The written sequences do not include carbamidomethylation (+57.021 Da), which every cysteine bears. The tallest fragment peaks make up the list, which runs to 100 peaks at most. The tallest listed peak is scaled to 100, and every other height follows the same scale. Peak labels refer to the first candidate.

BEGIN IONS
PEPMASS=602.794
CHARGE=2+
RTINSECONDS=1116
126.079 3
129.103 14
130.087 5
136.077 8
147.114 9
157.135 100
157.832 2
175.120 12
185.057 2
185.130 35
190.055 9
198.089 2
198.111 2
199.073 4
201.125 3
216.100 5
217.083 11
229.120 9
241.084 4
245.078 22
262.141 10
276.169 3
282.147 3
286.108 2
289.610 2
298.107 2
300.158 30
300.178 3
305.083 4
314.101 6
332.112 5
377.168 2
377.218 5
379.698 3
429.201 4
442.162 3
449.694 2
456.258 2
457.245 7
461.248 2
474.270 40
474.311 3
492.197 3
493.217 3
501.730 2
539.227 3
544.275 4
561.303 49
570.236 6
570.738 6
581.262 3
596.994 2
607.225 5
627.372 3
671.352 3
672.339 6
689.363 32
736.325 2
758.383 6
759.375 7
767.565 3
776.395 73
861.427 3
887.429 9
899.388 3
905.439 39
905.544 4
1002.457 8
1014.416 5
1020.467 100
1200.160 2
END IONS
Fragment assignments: 175.120 (y(1)+), 276.169 (y(2)+), 377.218 (y(3)+), 474.270 (y(4)+), 561.303 (y(5)+), 689.363 (y(6)+), 776.395 (y(7)+), 905.439 (y(8)+), 1020.467 (y(9)+), 185.130 (b(2)+), 300.158 (b(3)+), 429.201 (b(4)+), 456.258 (y(4)-H2O+), 457.245 (y(4)-NH3+), 544.275 (y(5)-NH3+), 671.352 (y(6)-H2O+), 672.339 (y(6)-NH3+), 758.383 (y(7)-H2O+), 759.375 (y(7)-NH3+), 379.698 (y(7)-H2O++), 887.429 (y(8)-H2O+), 1002.457 (y(9)-H2O+), 501.730 (y(9)-H2O++), 282.147 (b(3)-H2O+), 157.135 (a(2)+), 198.089 (internal SQ-H2O), 199.073 (internal ES-H2O), 201.125 (internal LD-CO), 216.100 (internal SQ), 217.083 (internal ES), 229.120 (internal LD), 245.078 (internal DE), 314.101 (internal DES-H2O), 332.112 (internal DES)
Call: ALDESQSPTTR
Probability correct: 99%
Modifications: none
Cleavages seen: 9 of 10
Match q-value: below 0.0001
Organism: Trichoplusia ni
Neutral mass: 1203.573 Da
Order not fixed by the main ion series: A1-L2

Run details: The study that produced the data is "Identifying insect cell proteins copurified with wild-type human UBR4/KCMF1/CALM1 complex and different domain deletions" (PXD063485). The analysed material came from Trichoplusia ni. Sample details: strain: High Five cells; material: purified recombinant human UBR4/KCMF1/CALM1 complex with copurified insect proteins; extract: HisTrap affinity and size-exclusion purification. The protein sample was treated with trypsin for digestion. Spectra from Orbitrap Exploris 480, fragmentation method HCD.